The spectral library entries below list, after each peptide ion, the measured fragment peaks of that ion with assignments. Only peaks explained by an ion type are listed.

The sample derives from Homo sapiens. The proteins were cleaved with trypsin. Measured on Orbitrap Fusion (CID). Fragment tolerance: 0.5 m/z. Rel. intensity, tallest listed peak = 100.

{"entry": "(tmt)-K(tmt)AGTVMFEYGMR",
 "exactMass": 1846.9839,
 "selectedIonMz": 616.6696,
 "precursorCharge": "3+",
 "mz": [294.3,358.4,409.0,524.1,526.3,527.4,587.3,595.9,597.6,610.9,655.3,662.2,772.2,802.3,803.3,933.2,934.2],
 "intensity": [5,9,21,46,38,12,6,38,25,20,7,100,50,15,7,13,7],
 "ion": ["b1(2+)","b3(2+)","b4(2+)","b6(2+)","y4","y4 isotope","b1","y10(2+)","b7(2+)","p-H2O(3+)","y5","b8(2+)","b10(2+)","y6","y6 isotope","y7","y7 isotope"]}
Posterior probability: 99%